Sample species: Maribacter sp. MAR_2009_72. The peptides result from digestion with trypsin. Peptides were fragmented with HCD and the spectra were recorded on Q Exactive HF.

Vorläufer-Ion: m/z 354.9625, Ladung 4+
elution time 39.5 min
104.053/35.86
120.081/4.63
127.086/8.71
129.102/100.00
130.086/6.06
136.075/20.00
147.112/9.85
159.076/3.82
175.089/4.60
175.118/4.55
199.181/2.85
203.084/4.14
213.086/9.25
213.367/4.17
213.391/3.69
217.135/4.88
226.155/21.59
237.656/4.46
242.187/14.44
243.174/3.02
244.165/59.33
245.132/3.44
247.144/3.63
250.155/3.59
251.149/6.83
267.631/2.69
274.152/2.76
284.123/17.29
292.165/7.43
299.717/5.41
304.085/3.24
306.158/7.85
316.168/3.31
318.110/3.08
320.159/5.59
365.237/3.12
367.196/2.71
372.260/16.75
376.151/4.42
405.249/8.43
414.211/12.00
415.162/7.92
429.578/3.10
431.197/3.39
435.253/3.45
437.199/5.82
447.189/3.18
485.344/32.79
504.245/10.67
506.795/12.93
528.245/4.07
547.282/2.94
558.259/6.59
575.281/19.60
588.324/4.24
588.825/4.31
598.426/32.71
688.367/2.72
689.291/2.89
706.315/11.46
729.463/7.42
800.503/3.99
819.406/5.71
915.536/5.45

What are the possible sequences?
IKYPDAMLLKPK
Probability: 0.99

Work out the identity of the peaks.
y1 = 147.112, y2 = 244.165, y3 = 372.260, y4 = 485.344, y4²⁺ = 243.174, y5 = 598.426, y5²⁺ = 299.717, y6 = 729.463, y6²⁺ = 365.237, y7 = 800.503, y8 = 915.536, y9²⁺ = 506.795, y10²⁺ = 588.324, y11³⁺ = 435.253, b2 = 242.187, b3 = 405.249, b6 = 688.367, b7 = 819.406, y1-H2O = 129.102, y1-NH3 = 130.086, y2-H2O = 226.155, int AM-CO = 175.089, int AM = 203.084, int PD = 213.086, int ML-CO = 217.135, int ML = 245.132, int PDA = 284.123, int KY = 292.165, int AML = 316.168, int DAM = 318.110, int YPD = 376.151, int PDAM = 415.162, int DAML = 431.197, int YPDA = 447.189, int KYPD = 504.245, int PDAML = 528.245, M immonium = 104.053, Y immonium = 136.075, y10²⁺ iso1 = 588.825

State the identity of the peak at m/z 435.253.
m/z 435.253 is identified as y11³⁺, representing the last 11 residues (KYPDAMLLKPK), charge 3+.

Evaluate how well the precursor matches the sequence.
The error is -0.1 ppm, given a calculated m/z of 354.9625.

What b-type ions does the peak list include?
b2, b3, b6 and b7.

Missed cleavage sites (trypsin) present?
Missed after K2; count 1.